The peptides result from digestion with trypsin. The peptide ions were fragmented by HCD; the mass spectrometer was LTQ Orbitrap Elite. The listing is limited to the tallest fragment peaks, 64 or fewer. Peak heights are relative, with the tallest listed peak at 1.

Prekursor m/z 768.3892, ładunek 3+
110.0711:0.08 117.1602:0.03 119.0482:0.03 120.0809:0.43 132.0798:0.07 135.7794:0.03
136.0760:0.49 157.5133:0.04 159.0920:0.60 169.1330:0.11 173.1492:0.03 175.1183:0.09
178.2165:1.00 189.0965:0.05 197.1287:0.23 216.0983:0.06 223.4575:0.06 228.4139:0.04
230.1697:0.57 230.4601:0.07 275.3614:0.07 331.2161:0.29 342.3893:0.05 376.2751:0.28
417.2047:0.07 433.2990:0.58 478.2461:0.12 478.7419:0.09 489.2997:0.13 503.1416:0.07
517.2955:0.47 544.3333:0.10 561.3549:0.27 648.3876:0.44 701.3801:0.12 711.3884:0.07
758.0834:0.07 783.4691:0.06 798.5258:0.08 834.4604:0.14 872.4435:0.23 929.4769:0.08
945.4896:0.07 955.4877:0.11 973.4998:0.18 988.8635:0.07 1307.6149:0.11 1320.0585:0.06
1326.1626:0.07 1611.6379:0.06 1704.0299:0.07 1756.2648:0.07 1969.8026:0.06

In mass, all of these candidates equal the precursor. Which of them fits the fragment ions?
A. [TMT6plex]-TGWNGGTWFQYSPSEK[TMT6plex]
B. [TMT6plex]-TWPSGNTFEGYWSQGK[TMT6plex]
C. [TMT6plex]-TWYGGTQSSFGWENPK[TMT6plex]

B. Matching the b and y ions to the spectrum gives 2 for A, 10 for B and 3 for C.

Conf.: high
Matched peaks: 159.09 Imm-W, 433.30 y2, 230.17 tag ion, 136.08 Imm-Y, 517.30 b2, 648.39 y4, 120.08 Imm-F, 331.22 b1, 376.28 y1, 561.35 y3, 872.44 b6, 973.50 b7, 834.46 y5, 489.30 a2, 701.38 b4, 955.49 b7-H2O, 544.33 y3-NH3, 216.10 internal NT